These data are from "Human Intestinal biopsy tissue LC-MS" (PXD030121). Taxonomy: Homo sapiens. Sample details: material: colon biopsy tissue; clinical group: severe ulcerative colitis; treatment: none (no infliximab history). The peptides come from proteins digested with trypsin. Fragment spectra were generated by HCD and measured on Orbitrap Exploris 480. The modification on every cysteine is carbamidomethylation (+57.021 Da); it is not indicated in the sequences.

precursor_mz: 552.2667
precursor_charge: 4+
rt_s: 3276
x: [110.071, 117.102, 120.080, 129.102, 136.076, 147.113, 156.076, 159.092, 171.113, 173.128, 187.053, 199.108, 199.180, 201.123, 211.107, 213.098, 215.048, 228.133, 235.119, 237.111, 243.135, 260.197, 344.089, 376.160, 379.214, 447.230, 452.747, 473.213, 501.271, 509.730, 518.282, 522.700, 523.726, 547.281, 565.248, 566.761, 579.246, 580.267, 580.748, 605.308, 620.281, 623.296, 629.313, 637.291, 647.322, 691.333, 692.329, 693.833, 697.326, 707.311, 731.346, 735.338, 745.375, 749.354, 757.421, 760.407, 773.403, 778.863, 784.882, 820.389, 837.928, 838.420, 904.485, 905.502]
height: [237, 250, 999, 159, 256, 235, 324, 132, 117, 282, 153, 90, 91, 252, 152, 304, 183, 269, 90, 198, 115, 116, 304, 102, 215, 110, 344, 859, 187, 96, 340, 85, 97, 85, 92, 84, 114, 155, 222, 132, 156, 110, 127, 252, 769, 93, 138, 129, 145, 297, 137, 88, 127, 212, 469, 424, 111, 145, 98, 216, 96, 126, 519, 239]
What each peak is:
immonium H: 110.071
immonium F: 120.080
immonium Y: 136.076
y1: 156.076
b2-NH3: 211.107
y2: 213.098
b2: 228.133
y4^2: 237.111
y3: 376.160
y4: 473.213
b11^2: 580.748
y5: 620.281
b12^2: 637.291
b13^2: 693.833
y6: 707.311
y14^2: 773.403
b15-H2O^2: 784.882
y7: 820.389
y15^2: 837.928
Leading candidate: VQGSCEGAHPHLLLSFPYGH
Probability correct: 0.99
Next best: none close
Modifications: only the fixed ones; Molecular formula: C99H144N28O28S; Error: -2.2 ppm